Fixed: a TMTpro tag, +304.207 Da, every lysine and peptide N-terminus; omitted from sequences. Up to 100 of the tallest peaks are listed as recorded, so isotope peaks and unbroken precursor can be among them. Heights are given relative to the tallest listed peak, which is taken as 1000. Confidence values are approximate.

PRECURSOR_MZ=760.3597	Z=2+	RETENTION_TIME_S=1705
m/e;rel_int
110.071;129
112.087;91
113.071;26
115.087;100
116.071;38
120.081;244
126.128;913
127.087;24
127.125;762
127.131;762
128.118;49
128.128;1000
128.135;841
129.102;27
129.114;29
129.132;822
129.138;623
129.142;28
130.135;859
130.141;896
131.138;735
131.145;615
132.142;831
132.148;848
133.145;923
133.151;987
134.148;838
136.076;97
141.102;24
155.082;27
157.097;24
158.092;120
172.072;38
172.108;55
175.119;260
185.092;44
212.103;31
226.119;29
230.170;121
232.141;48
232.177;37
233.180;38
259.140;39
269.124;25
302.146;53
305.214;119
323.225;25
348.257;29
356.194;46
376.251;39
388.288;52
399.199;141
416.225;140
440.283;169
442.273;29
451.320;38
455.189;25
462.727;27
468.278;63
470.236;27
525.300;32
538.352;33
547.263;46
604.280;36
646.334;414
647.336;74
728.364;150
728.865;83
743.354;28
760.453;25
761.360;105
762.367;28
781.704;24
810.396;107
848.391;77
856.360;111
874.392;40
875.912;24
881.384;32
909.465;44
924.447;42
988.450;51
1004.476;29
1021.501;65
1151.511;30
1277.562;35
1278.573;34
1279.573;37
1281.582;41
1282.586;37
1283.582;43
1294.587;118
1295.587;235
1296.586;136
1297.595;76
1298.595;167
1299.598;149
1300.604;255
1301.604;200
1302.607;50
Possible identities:
  YGM(ox)SDVMPSGR: 0.99
Modified residues: oxidation on M3 | Formula: C57[13C]7H103N15[15N]2O21S2 | Theoretical neutral mass: 1518.7131 Da | Backbone bonds with an ion: 8 of 10 | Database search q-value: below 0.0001 | Organism: Homo sapiens | Measured neutral mass: 1518.705 Da | Order taken from the database: S4-D5, P8-S9
Ion assignments:
175.119,y1 +R
232.141,y2 +G
416.225,y4 +PS
547.263,y5 +M
646.334,y6 +V
848.391,y8 +SD
468.278,b1 +Y
525.300,b2 +G
874.392,b5 +M(ox)SD
158.092,y1-17
302.146,y3-17
399.199,y4-17
743.354,y7-18
988.450,y10-64
810.396,b5-64
909.465,b6-64
440.283,a1
728.364,prec-64^2+
112.087,immonium R-17
129.114,immonium R
136.076,immonium Y
305.214,cleaved tag
126.128,reporter ion
127.125,reporter ion
127.131,reporter ion
128.128,reporter ion
128.135,reporter ion
129.132,reporter ion
129.138,reporter ion
129.142,reporter ion
130.135,reporter ion
130.141,reporter ion
131.138,reporter ion
131.145,reporter ion
132.142,reporter ion
132.148,reporter ion
133.145,reporter ion
133.151,reporter ion
134.148,reporter ion
647.336,y6 iso1
728.865,prec-64^2+ iso1

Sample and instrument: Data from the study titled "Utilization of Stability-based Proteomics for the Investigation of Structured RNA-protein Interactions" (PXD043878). The biological source of the sample is Homo sapiens. Proteolysis: trypsin. Which instrument and fragmentation? Orbitrap Exploris 480 and HCD.